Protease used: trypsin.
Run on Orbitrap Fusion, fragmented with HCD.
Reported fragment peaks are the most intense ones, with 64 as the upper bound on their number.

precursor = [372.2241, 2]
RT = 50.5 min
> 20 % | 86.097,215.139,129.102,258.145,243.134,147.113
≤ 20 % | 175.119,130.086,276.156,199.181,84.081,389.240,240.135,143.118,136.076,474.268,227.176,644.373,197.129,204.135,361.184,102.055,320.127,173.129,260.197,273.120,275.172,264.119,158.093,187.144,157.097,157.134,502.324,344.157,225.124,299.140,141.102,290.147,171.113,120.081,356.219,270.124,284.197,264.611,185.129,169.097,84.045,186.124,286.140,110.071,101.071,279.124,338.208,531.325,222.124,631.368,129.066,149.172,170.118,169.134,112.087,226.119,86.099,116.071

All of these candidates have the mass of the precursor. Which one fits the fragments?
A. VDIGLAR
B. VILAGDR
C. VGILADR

Candidate C: VGILADR.

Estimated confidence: almost certain, 99%
Identified fragments:
175.119,y1
290.147,y2
361.184,y3
474.268,y4
644.373,y6
157.097,b2
158.093,y1-NH3
273.120,y2-NH3
344.157,y3-NH3
129.102,a2
284.197,GIL internal
86.097,imm. L/I
112.087,imm. R-NH3